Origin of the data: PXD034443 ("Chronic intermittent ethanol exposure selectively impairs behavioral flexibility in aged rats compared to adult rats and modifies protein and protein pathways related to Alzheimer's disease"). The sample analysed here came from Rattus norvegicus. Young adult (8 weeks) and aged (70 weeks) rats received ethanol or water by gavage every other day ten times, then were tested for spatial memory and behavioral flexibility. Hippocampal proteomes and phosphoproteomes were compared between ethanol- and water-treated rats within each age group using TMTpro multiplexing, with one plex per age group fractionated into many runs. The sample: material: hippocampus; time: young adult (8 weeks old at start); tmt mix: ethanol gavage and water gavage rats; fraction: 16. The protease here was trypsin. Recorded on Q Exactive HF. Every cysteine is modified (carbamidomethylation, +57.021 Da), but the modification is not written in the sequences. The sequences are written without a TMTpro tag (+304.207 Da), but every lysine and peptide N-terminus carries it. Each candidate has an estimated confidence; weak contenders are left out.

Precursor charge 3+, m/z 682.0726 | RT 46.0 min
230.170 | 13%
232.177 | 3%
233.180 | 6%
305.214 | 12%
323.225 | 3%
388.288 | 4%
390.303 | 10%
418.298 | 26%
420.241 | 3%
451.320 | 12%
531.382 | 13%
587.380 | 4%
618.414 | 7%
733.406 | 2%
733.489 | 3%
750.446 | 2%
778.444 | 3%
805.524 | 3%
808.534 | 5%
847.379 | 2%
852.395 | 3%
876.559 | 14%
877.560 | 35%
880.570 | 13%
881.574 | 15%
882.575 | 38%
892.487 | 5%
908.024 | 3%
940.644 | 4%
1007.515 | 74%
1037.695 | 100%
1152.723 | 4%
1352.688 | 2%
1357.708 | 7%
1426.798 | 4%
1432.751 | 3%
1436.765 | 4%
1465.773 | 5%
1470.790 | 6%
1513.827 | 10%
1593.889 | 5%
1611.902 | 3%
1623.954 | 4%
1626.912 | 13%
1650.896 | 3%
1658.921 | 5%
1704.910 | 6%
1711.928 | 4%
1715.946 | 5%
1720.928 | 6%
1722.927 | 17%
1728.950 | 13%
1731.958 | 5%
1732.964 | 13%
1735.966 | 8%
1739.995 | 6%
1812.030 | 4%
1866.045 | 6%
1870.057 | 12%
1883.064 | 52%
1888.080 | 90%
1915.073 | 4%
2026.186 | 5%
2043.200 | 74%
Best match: ILSCNDPGKK
Assignment confidence: 99%
Lower-ranked matches: none close
Modifications: only the fixed ones; Theoretical neutral mass: 2043.1968 Da; Mass error: -0.4 ppm; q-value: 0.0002; Source protein: TBC1 domain family member 24 (Tbc1d24, A0A0G2K5B0); Location: 158-167; Measured neutral mass: 2043.196 Da; Residues the ladder does not order: G8-K9
Ions assigned:
230.170 | 13% "?"
232.177 | 3% "?"
233.180 | 6% "?"
305.214 | 12% "whole tag"
323.225 | 3% "?"
388.288 | 4% "?"
390.303 | 10% "a1"
418.298 | 26% "b1"
420.241 | 3% "?"
451.320 | 12% "y1"
531.382 | 13% "b2"
587.380 | 4% "int. PGK"
618.414 | 7% "b3"
733.406 | 2% "?"
733.489 | 3% "?"
750.446 | 2% "a4"
778.444 | 3% "b4"
805.524 | 3% "?"
808.534 | 5% "?"
847.379 | 2% "?"
852.395 | 3% "?"
876.559 | 14% "?"
877.560 | 35% "?"
880.570 | 13% "?"
881.574 | 15% "?"
882.575 | 38% "?"
892.487 | 5% "b5"
908.024 | 3% "?"
940.644 | 4% "y3"
1007.515 | 74% "b6"
1037.695 | 100% "y4"
1152.723 | 4% "y5"
1352.688 | 2% "?"
1357.708 | 7% "?"
1426.798 | 4% "y7"
1432.751 | 3% "?"
1436.765 | 4% "?"
1465.773 | 5% "?"
1470.790 | 6% "?"
1513.827 | 10% "y8"
1593.889 | 5% "b9"
1611.902 | 3% "?"
1623.954 | 4% "?"
1626.912 | 13% "y9"
1650.896 | 3% "?"
1658.921 | 5% "?"
1704.910 | 6% "?"
1711.928 | 4% "?"
1715.946 | 5% "?"
1720.928 | 6% "?"
1722.927 | 17% "?"
1728.950 | 13% "?"
1731.958 | 5% "?"
1732.964 | 13% "?"
1735.966 | 8% "?"
1739.995 | 6% "?"
1812.030 | 4% "?"
1866.045 | 6% "?"
1870.057 | 12% "?"
1883.064 | 52% "?"
1888.080 | 90% "?"
1915.073 | 4% "?"
2026.186 | 5% "?"
2043.200 | 74% "?"